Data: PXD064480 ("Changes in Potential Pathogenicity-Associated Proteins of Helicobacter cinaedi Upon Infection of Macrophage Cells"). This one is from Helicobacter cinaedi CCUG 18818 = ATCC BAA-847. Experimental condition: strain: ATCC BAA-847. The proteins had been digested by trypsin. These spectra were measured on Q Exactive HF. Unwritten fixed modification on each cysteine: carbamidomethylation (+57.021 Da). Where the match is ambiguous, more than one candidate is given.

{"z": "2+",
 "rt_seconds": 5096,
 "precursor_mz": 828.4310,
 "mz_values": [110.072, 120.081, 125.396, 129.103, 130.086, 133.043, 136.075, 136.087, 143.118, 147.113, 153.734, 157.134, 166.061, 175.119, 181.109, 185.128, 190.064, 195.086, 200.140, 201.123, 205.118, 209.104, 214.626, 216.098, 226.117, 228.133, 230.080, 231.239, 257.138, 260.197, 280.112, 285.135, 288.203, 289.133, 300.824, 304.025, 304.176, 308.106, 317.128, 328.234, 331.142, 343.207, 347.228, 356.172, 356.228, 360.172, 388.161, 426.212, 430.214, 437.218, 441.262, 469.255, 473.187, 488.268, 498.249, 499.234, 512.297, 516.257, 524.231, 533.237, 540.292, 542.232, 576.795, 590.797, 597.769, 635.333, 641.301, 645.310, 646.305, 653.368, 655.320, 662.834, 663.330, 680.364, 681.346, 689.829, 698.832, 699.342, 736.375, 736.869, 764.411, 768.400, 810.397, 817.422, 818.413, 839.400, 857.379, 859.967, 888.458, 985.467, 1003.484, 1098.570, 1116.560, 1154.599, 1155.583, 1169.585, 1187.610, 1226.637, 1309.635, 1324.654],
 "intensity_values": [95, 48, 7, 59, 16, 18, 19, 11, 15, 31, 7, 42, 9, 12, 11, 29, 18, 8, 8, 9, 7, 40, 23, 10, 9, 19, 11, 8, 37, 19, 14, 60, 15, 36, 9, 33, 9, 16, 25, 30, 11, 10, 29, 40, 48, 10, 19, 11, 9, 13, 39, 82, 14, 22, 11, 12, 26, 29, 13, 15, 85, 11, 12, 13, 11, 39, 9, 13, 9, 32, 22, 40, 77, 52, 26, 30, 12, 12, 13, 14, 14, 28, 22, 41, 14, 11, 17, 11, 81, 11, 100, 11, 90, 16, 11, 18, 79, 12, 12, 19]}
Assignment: AIFHALN[Deamidated]AHGFESLK
Estimated confidence: confident
Modifications: deamidation on N7
Chemical formula: C77H114N20O21
Calculated monoisotopic mass: 1654.8467 Da
Error: +0.4 ppm
Explained intensity: 63%
Cleavages seen: 12 of 14
Source protein: Phosphoribosylformylglycinamidine synthase subunit PurS (purS, A0AAI8MMV0)
Organism: Helicobacter cinaedi
Measured neutral mass: 1654.847 Da
Order not shown by the fragments: A1-I2, G10-F11
Peak annotations: imm(H) at 110.072; imm(F) at 120.081; y1-H2O at 129.103; y1-NH3 at 130.086; y1 at 147.113; a2 at 157.134; HA-CO internal at 181.109; b2 at 185.128; HG internal at 195.086; SL internal at 201.123; HA internal at 209.104; FH-CO internal at 257.138; y2 at 260.197; FH internal at 285.135; y3 at 347.228; FHA internal at 356.172; a4 at 441.262; b4 at 469.255; a5 at 512.297; b5 at 540.292; b11^2+ at 590.797; b12-H2O^2+ at 646.305; b6 at 653.368; b12^2+ at 655.320; y12^2+ at 662.834; y6-NH3 at 663.330; y6 at 680.364; b13-H2O^2+ at 689.829; b13^2+ at 698.832; y13^2+ at 736.375; b7 at 768.400; y7 at 817.422; y8 at 888.458; y9-H2O at 985.467; y9 at 1003.484; y10-H2O at 1098.570; y10 at 1116.560; y11-H2O at 1169.585; y11 at 1187.610; b12 at 1309.635; y12 at 1324.654